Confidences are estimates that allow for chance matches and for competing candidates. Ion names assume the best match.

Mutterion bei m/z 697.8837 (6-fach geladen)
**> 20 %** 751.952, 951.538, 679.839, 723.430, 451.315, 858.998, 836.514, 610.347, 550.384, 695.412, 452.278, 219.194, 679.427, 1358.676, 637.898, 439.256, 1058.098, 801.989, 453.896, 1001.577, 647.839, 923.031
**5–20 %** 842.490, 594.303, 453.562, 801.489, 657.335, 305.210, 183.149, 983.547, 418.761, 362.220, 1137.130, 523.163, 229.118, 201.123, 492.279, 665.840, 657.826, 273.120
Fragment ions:
451.315,y1 +K(itraq8)
550.384,y2 +V
679.427,y3 +E
842.490,y4 +Y
637.898,y5 2+ +K(itraq8)
695.412,y6 2+ +D
751.952,y7 2+ +L
801.489,y8 2+ +V
858.998,y9 2+ +D
923.031,y10 2+ +Q
951.538,y11 2+ +G
1058.098,y13 2+ +NV
1137.130,y15 2+ +SA
452.278,b1 +(itraq8)-F
610.347,b3 +TG
723.430,b4 +L
836.514,b5 +L
983.547,b6 +M(ox)
1358.676,b10
201.123,int IS
229.118,int LD
273.120,int SAN
439.256,int PLLD
305.210,tag ion
801.989,y8 2+ iso1
Assignment: (itraq8)-FTGLLM(ox)GM(ox)GNPLLDISANVGQDVLDK(itraq8)YEVK(itraq8) (secure)
Calculated mass: 4181.2520 Da
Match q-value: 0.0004
Source protein: Adenosine kinase (PHATRDRAFT_51242, B7GCE4)
Protein positions: 4-33
Organism: Phaeodactylum tricornutum
Precursor neutral mass: 4181.259 Da

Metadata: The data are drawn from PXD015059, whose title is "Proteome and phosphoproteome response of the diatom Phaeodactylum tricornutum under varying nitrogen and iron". This one is from Phaeodactylum tricornutum. Conditions of this sample: material: cells. The proteins had been digested by trypsin. Source instrument: LTQ Orbitrap Velos.